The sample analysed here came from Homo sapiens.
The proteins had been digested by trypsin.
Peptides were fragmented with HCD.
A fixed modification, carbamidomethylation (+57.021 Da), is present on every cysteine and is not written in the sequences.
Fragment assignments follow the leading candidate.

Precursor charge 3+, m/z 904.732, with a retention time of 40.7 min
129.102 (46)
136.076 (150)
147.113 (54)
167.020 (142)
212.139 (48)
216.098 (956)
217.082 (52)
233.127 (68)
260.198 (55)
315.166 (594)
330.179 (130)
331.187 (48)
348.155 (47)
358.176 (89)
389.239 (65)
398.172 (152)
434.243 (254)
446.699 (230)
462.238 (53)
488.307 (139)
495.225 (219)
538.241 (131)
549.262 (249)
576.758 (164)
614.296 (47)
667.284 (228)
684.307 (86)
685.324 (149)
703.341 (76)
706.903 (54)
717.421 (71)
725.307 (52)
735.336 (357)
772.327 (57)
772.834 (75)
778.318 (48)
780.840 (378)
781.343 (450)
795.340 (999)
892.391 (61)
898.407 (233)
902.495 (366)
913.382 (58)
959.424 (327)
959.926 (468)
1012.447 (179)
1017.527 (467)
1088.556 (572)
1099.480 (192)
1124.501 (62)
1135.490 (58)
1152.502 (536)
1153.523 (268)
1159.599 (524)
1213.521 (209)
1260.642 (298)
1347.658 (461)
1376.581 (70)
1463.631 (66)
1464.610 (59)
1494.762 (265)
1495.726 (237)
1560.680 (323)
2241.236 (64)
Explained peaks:
549.262: y5+
735.336: y6+
898.407: y7+
1012.447: y8+
1099.480: y9+
1213.521: y10+
1376.581: y11+
1463.631: y12+
1560.680: y13+
780.840: y13++
959.424: y16++
538.241: b6+
667.284: b7+
795.340: b8+
398.172: b8++
892.391: b9+
446.699: b9++
495.225: b10++
1152.502: b11+
576.758: b11++
330.179: y3-NH3+
772.327: y13-NH3++
778.318: b8-NH3+
1135.490: b11-NH3+
348.155: int. YPS
358.176: int. PPY
136.076: imm(Y)
772.834: y13-NH3++ isotope
781.343: y13++ isotope
959.926: y16++ isotope
Best match: AGGSHQEQPPYPSYNSNYWN(deam)STAR
Estimated confidence: secure
Runners-up: none
Mods: deamidation on N20
Elemental formula: C118H162N34O41
Calculated monoisotopic mass: 2711.1637 Da
Intensity explained: 50%
Cleavages seen: 14 of 23
From protein: BAG family molecular chaperone regulator 4 (BAG4, O95429)
Taxon: Homo sapiens
Neutral mass: 2711.174 Da
Order not fixed by the main ion series: A1-Q6, N20-R24